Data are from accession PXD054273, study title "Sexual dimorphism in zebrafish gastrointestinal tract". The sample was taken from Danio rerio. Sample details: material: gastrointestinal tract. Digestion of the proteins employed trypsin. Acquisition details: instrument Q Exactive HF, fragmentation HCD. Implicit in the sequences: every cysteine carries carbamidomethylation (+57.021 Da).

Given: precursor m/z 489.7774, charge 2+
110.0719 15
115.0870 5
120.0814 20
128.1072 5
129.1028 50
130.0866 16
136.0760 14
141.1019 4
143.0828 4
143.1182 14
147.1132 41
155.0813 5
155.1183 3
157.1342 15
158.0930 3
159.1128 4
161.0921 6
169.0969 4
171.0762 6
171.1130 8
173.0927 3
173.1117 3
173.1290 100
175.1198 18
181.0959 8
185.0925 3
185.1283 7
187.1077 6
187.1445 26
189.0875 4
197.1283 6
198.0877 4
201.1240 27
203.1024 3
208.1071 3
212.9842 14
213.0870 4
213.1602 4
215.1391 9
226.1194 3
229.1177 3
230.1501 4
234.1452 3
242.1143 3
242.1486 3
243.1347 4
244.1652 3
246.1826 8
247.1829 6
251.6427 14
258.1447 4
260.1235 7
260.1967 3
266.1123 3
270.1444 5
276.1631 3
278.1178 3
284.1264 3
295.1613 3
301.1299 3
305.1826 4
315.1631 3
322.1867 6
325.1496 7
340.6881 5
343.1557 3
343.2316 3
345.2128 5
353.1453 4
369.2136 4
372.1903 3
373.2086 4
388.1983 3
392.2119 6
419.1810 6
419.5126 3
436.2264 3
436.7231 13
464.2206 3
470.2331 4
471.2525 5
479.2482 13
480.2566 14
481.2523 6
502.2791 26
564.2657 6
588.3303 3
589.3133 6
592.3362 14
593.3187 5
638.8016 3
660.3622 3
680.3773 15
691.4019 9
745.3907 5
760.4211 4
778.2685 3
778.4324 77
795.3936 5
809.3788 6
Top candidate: TVSVLSSGTK
Assignment confidence: 0.99
Modifications: none | Elemental formula: C41H75N11O16 | Monoisotopic mass: 977.5393 Da | Cleavages seen: 7 of 9 | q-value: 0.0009 | Species: Danio rerio | Cleavage: one end was not made by the enzyme | Stretches of unproven order: T1-V2, G8-T9
Matched peaks: y1-H2O 129.1028, y1-NH3 130.0866, y1 147.1132, a2 173.1290, b2 201.1240, y2-H2O 230.1501, b3-H2O 270.1444, y3 305.1826, b4-H2O 369.2136, y4 392.2119, y5 479.2482, y6 592.3362, y7 691.4019, y8-H2O 760.4211, y8 778.4324